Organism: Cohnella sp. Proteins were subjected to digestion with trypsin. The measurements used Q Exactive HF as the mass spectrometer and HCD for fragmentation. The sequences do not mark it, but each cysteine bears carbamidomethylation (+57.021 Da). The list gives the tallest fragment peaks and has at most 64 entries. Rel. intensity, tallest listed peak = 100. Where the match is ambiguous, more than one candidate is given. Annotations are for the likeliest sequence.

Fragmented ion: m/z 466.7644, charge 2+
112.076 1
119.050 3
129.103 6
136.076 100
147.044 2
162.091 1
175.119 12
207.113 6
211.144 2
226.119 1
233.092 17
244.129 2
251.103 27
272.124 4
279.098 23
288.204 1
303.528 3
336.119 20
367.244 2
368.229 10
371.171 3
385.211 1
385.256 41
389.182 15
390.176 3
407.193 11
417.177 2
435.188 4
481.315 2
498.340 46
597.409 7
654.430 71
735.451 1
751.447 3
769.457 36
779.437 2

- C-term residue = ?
  R, arginine.

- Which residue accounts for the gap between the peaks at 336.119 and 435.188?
  It works out to 99.069, which fits valine (V) (residue mass 99.068).

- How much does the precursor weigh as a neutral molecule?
  It comes to 931.514 Da, via (m/z − 1.00728) × 2.

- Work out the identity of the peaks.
  175.119,y1
288.204,y2
385.256,y3
498.340,y4
597.409,y5
654.430,y6
769.457,y7
279.098,b2
336.119,b3
435.188,b4
367.244,y3-H2O
368.229,y3-NH3
481.315,y4-NH3
751.447,y7-H2O
417.177,b4-H2O
251.103,a2
407.193,a4
211.144,int IP
272.124,int DGV
385.211,int DGVI
136.076,Y immonium

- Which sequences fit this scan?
  YDGVIPLR (0.99)

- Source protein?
  Small subunit ribosomal protein S1 (DFP98_1335, A0A3D9IAV5, Cohnella phaseoli), residues 56 to 63; it is shared, with other genes numbering 1.

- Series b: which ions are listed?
  b2, b3 and b4.

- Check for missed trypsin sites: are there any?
  Missed cleavages: none.

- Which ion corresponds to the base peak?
  m/z 136.076 represents Y immonium, namely the immonium ion of tyrosine.